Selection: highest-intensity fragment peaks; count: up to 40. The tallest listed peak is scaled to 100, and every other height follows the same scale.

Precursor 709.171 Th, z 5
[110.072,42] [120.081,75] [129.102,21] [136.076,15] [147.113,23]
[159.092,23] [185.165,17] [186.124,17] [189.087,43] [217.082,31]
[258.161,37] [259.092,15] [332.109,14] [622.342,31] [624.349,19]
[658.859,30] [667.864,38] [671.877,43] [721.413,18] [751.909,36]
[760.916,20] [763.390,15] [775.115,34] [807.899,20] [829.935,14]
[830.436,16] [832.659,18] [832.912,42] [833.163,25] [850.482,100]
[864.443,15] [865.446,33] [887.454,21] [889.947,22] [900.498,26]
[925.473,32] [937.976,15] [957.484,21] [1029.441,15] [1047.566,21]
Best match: NVLHSARLLGDASVSFTDNCVVGIQANTERINK
Confidence: 0.90
Alternative assignments: none close
Modified residues: none
Calculated monoisotopic mass: 3540.8107 Da
Matched intensity: 40%
Bonds covered: 9 of 32
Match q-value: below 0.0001
Residues whose order the peaks leave open: N1-A12, V14-S15, N19-C20, V22-N32
Fragment matches: 147.113 -> y1, 671.877 -> y12²⁺, 721.413 -> y13²⁺, 829.935 -> y15²⁺, 887.454 -> y16²⁺, 937.976 -> y17²⁺, 624.349 -> b12²⁺, 667.864 -> b13²⁺, 760.916 -> b15²⁺, 129.102 -> y1-H2O, 658.859 -> b13-H2O²⁺, 751.909 -> b15-H2O²⁺, 186.124 -> a2, 110.072 -> immonium H, 120.081 -> immonium F, 830.436 -> y15²⁺ isotope

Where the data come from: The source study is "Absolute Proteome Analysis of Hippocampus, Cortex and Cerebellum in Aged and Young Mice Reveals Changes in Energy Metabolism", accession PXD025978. Sample source (organism): Mus musculus. The sample: strain: C57BL/10J; extract: SDS lysate, MED FASP LysC and trypsin digest. Peptides were produced with trypsin as the protease. The spectra come from Q Exactive HF, and fragmentation was by HCD.